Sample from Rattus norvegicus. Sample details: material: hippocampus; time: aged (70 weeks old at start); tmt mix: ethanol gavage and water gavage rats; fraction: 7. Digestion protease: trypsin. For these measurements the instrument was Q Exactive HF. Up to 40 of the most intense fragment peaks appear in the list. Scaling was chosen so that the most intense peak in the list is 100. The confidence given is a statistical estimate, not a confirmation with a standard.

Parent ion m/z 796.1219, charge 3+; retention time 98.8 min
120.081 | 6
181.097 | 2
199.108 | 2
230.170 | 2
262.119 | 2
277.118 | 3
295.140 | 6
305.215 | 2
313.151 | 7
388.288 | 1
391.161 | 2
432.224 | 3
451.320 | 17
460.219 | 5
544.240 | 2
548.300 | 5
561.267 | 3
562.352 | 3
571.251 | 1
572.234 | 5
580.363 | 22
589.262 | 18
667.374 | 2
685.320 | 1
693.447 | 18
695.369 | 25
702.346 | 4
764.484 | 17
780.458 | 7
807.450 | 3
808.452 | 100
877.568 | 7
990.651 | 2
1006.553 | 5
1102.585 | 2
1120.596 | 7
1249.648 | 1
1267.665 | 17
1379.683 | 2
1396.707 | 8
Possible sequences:
1. [TMTpro]-NEFIPTNFEILALEK[TMTpro] (0.99)
PTMs: a TMTpro tag on the N-terminus and a TMTpro tag on K15 | Chemical formula: C99[13C]14H178N20[15N]4O31 | Matched intensity: 94% | Backbone bonds with an ion: 12 of 14 | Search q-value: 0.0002 | Observed mass: 2385.344 Da | Order taken from the database: N1-E2, P5-T6
Peak labels:
451.32: y1
580.36: y2
693.45: y3
764.48: y4
877.57: y5
990.65: y6
548.30: b2
695.37: b3
808.45: b4
1006.55: b6
1120.60: b7
1267.67: b8
1396.71: b9
562.35: y2-H2O
1102.59: b7-H2O
1249.65: b8-H2O
1379.68: b9-NH3
667.37: a3
780.46: a4
181.10: int. PT-H2O
199.11: int. PT
262.12: int. NF
277.12: int. EF
295.14: int. PTN-H2O
313.15: int. PTN
391.16: int. NFE
460.22: int. PTNF
589.26: int. PTNFE
702.35: int. PTNFEI
120.08: imm F
305.22: tag ion